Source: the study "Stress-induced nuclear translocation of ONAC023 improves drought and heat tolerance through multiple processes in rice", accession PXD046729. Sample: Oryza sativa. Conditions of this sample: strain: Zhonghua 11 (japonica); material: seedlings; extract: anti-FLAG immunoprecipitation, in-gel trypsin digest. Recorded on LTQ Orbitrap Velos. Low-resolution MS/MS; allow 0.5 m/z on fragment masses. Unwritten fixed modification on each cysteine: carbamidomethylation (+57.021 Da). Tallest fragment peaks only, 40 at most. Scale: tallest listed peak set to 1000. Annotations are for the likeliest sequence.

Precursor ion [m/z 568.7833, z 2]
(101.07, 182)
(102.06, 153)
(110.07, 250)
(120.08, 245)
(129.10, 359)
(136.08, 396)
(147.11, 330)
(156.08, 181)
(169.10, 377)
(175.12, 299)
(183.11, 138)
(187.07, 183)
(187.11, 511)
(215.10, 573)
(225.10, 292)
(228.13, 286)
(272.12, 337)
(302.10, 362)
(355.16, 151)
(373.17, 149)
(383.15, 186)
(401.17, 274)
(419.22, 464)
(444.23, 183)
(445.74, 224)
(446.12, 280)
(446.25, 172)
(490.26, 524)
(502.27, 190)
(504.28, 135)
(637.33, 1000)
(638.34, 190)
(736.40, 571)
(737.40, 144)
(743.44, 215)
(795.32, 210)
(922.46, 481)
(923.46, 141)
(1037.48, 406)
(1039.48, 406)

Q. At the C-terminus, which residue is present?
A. Arginine, i.e. R.

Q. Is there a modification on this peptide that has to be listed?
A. Yes, the peptide has phosphorylation on S6.

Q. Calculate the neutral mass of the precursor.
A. Taking the proton mass 1.00728 off the m/z and then multiplying by 2 gives 1135.552 Da.

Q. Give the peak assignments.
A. {"y1": 175.12, "y2": 272.12, "y3": 401.17, "y7": 922.46, "y8": 1037.48, "b2": 215.10, "b6": 736.40, "y3-H2O": 383.15, "a2": 187.11, "b6 M+1": 737.40, "y7 M+1": 923.46}

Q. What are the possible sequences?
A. {"VDKLIS(ph)EPR": 0.95}

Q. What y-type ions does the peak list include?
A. y1, y2, y3, y7 and y8.

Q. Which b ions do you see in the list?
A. b2 and b6.

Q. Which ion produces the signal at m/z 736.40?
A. Ion: b6. m/z: 736.40. Corresponds to the first 6 residues (VDKLIS), charge 1+.